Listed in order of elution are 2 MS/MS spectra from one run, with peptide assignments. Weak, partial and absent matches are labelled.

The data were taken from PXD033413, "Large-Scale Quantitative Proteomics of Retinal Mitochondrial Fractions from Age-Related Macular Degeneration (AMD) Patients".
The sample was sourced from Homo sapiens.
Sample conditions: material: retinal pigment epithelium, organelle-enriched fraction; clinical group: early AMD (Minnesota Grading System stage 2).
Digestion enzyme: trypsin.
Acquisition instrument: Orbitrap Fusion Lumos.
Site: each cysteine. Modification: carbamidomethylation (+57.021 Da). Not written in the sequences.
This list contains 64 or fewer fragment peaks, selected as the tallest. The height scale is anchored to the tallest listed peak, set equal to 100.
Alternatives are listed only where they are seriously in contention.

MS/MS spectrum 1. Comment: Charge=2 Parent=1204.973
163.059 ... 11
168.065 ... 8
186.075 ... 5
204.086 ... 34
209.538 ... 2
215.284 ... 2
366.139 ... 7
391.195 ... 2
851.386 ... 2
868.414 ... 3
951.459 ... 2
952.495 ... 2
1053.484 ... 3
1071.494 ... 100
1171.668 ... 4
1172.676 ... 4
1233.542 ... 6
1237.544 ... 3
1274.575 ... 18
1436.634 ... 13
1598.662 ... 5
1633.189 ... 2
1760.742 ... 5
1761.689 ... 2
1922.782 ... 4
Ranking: unknown

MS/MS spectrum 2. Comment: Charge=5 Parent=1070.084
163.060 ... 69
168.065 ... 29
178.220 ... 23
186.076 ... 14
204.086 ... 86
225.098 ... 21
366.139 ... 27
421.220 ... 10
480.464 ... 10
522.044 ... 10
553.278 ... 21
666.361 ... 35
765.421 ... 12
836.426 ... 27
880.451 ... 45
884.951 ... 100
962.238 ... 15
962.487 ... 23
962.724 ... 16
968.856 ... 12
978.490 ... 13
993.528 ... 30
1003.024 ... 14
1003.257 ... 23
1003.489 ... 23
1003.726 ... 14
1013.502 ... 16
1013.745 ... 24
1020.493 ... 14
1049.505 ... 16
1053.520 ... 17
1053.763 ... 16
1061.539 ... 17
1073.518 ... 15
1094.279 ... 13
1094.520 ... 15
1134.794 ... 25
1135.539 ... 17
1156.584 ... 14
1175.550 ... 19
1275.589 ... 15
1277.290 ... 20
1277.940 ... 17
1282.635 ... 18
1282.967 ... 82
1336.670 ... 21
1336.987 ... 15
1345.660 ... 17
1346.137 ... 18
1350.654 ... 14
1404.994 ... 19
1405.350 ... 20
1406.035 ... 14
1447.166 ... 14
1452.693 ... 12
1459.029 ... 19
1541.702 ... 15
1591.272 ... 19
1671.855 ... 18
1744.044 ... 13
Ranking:
* HSTINIVDIYPM(ox)MCHILGLKPHPNN(HexNAc2Hex7Fuc1)GTFGHTK at M+1	90%
Explained intensity: 29%
Bond coverage: 7 of 31
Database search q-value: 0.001
Peaks accounted for: 168.065 HexNAc-2H2O | 186.076 HexNAc-H2O | 204.086 HexNAc | 225.098 b(2) | 366.139 HexHexNAc | 421.220 b(4)-H2O | 553.278 b(5) | 666.361 b(6) | 765.421 b(7) | 880.451 b(8) | 993.528 b(9) | 1053.520 Y2+Fuc(4+) | 1053.763 Y2+Fuc(4+) iso1 | 1156.584 b(10) | 1336.670 Y1+Fuc(3+)